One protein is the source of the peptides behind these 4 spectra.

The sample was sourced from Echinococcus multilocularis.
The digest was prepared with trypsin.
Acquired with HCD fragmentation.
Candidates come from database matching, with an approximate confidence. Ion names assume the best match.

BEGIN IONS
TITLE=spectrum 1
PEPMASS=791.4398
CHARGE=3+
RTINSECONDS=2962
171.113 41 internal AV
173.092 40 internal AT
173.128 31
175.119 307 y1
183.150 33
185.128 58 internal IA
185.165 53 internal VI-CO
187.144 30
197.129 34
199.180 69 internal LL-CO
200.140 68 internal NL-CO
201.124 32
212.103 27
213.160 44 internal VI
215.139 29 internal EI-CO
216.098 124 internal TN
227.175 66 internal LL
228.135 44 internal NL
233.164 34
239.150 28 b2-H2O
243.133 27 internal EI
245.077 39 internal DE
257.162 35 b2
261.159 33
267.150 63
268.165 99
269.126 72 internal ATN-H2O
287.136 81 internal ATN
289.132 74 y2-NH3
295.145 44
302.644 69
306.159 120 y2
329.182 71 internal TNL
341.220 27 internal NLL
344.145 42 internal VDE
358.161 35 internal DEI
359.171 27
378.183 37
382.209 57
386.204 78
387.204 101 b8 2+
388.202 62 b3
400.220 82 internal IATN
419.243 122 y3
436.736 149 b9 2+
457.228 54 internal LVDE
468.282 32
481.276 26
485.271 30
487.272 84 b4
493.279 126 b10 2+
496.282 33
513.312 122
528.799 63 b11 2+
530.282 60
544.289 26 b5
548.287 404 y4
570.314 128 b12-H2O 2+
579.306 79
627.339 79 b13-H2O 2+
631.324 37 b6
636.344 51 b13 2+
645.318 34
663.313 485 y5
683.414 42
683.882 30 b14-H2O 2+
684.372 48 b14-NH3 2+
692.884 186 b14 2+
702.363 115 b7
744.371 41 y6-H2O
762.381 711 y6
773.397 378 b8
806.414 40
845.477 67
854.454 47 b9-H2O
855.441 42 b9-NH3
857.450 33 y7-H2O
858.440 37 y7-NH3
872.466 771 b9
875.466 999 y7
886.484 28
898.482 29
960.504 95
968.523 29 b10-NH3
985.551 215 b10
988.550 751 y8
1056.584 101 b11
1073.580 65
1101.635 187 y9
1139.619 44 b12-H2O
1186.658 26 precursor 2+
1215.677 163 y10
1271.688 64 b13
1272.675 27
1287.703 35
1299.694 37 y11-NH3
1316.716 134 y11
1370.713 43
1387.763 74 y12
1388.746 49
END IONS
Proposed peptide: KQMVGSAAVIATNLLLVDEIMR, probability 0.99

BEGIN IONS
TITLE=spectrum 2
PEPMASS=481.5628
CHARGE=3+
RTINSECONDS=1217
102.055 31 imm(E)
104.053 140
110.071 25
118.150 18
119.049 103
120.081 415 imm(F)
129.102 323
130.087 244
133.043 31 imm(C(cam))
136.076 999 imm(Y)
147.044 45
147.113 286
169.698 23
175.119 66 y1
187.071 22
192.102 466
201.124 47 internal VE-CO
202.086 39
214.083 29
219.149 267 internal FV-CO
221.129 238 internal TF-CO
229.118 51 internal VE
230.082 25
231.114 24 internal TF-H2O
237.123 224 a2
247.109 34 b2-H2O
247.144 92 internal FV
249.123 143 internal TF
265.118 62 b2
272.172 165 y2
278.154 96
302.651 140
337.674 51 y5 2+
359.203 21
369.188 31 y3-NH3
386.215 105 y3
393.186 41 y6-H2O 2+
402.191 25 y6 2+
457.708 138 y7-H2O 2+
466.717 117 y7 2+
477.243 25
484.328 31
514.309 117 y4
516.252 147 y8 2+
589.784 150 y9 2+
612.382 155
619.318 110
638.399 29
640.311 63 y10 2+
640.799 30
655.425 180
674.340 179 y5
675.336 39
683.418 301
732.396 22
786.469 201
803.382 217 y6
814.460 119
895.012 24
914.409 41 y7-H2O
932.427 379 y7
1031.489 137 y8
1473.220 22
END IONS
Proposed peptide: YTFVEEC(cam)KNPR, probability 0.99

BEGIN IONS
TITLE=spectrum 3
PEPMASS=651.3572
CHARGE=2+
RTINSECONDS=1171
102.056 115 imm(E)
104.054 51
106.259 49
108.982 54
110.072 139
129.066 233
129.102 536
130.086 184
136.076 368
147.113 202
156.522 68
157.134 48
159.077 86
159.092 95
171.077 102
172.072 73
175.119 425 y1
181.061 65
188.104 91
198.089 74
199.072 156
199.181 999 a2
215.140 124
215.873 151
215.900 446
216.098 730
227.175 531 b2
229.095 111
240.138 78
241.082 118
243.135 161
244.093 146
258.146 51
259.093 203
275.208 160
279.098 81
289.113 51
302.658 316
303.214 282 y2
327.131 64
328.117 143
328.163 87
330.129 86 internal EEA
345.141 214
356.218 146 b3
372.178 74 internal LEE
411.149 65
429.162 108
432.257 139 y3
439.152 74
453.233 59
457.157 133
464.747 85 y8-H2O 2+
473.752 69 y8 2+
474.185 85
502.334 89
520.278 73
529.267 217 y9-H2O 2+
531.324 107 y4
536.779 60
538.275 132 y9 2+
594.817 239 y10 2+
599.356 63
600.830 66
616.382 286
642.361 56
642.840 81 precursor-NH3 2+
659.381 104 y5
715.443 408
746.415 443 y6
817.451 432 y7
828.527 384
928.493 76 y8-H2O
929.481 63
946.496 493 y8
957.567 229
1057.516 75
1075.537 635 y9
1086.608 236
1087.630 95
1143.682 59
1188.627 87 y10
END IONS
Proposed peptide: LLEEASQVEKR, probability 0.99

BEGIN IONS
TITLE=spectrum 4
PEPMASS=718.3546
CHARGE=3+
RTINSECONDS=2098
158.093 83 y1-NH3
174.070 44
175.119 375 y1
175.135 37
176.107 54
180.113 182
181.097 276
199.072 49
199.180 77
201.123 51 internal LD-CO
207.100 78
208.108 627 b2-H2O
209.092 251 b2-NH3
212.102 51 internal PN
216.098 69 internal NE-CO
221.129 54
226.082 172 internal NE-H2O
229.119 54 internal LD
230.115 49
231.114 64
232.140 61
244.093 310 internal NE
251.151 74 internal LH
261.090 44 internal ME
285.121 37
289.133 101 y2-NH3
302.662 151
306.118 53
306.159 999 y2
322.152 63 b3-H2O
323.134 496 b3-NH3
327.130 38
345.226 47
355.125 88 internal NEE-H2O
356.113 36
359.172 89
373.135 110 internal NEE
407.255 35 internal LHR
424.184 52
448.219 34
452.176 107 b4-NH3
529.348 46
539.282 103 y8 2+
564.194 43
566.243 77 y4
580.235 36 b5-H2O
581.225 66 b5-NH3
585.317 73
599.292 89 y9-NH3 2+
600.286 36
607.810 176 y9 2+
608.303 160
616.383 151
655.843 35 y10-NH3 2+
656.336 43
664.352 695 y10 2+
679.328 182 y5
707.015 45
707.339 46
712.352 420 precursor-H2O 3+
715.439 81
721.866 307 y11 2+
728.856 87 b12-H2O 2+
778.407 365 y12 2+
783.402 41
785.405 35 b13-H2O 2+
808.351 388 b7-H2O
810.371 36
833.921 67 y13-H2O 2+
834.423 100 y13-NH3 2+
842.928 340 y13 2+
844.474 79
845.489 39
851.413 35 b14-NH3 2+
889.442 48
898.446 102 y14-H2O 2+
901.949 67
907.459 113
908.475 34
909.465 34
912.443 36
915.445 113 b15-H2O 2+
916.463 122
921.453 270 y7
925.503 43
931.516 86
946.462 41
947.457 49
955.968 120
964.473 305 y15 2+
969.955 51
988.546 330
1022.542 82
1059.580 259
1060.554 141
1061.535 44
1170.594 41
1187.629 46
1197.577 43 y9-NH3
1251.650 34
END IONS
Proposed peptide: QPNEELDLHRIEIMEMR, probability 0.99

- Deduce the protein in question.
  T complex protein 1 subunit zeta (EmuJ_000140900, A0A077RCZ4).

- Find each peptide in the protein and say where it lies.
  QPNEELDLHRIEIMEMR (184-200), YTFVEECKNPR (369-379), LLEEASQVEKR (475-485), KQMVGSAAVIATNLLLVDEIMR (518-539).

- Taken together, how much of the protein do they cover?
  61 of 547 residues; coverage 11%.